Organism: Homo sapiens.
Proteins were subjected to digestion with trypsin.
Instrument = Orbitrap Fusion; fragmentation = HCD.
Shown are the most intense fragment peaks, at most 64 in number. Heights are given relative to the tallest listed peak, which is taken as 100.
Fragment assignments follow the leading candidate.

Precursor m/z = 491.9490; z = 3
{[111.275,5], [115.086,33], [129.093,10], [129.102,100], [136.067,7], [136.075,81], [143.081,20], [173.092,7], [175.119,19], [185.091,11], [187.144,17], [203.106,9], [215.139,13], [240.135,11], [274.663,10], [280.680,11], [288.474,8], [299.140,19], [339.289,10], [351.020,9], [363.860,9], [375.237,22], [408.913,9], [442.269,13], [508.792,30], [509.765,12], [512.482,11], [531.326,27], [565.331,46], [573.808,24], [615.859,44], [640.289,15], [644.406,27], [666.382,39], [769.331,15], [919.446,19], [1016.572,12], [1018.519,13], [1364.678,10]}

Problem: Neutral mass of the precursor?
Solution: 1472.825 Da, found by subtracting 1.00728 from the m/z and multiplying the difference by 3.

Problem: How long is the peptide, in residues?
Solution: Residues: 13.

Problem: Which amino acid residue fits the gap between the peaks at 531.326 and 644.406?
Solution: Measured gap 113.080 versus residue mass 113.084: a match to leucine or isoleucine (L/I).

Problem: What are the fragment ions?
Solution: 115.086 is a2; 143.081 is b2; 175.119 is y1; 442.269 is y7-18^2+; 508.792 is y8^2+; 531.326 is y4; 565.331 is y9^2+; 615.859 is y10^2+; 644.406 is y5; 666.382 is y11^2+; 1016.572 is y8

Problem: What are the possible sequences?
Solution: AATTLDEKIEKVR (0.99)